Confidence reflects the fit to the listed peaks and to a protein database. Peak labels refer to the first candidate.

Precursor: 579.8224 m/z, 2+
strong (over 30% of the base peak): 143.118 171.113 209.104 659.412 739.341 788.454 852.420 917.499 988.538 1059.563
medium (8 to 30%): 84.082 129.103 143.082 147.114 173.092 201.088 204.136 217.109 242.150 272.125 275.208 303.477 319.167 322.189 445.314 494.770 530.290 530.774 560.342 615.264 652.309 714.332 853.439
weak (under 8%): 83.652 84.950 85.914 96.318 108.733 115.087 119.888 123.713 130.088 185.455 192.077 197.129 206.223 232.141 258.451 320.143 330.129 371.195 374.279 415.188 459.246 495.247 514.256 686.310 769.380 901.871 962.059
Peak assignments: immonium K-17 (84.082), int(AA-28) (115.087), y1-18 (129.103), y1-17 (130.088), int(AA) (143.082), a2 (143.118), y1 (147.114), b2 (171.113), int(AE-28) (173.092), int(AE) (201.088), b3 (242.150), int(AAE) (272.125), y2 (275.208), int(AEE) (330.129), b4 (371.195), y3 (374.279), y4 (445.314), y8^2 (459.246), y9^2 (494.770), y10^2 (530.290), y5 (560.342), y6 (659.412), b7 (714.332), y7 (788.454), y8 (917.499), y9 (988.538), y10 (1059.563)
Candidates, best first:
1. VAAEEVDAVKK (confident, 99%)
Monoisotopic mass: 1157.6292 Da
Precursor error: +0.9 ppm
Matched intensity: 66%
Bonds covered: 10 of 10
Protein: Anon1A4 (Df31, O16043)
Organism: Drosophila melanogaster
Neutral mass: 1157.630 Da

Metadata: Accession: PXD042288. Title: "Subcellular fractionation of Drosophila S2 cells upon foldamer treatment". The sample under study is from Drosophila melanogaster. The digestion used trypsin. Mass spectrometer: Q Exactive HF. Fragmentation method: HCD.